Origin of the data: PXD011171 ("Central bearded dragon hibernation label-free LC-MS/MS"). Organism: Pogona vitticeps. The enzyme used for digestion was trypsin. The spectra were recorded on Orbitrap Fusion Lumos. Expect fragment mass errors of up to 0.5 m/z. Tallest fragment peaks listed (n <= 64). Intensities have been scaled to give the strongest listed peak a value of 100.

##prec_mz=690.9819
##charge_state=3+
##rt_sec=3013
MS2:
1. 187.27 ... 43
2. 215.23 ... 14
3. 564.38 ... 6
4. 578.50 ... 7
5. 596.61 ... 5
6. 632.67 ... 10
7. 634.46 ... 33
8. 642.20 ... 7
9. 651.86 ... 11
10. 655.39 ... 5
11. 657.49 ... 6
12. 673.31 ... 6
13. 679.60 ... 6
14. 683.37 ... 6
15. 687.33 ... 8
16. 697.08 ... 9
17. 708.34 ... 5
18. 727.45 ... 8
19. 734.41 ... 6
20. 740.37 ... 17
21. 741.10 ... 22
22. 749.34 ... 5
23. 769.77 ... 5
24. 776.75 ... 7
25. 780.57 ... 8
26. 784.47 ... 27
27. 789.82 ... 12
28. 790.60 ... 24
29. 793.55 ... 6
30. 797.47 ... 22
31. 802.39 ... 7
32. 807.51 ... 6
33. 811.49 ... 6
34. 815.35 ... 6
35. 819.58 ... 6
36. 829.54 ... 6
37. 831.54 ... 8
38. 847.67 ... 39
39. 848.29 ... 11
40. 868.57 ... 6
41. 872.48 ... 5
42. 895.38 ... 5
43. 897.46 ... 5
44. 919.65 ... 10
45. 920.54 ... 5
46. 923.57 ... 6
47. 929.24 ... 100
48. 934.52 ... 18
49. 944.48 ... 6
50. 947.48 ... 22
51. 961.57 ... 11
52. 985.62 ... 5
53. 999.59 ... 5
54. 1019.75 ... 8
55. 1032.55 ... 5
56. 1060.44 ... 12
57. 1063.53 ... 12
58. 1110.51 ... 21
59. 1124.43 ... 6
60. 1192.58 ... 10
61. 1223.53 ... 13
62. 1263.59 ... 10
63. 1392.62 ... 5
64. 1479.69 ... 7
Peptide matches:
#1 TLYDVSEAEEHYPAQYR (0.99)
Formula: C92H131N23O32
Error: -4.4 ppm
Share of listed intensity explained: 48%
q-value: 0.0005
Species: Pogona vitticeps
Observed mass: 2069.924 Da
Residues the ladder does not order: P13-R17
Fragment matches: 929.24 is y15++, 187.27 is a2, 847.67 is y14++, 634.46 is y5, 797.47 is y6, 934.52 is y7, 740.37 is y12++, 215.23 is b2, 789.82 is y13++, 1063.53 is y8, 1263.59 is y10, 1192.58 is y9, 632.67 is y10++, 697.08 is y11++, 1479.69 is y12, 564.38 is a5, 985.62 is y16++, 1392.62 is y11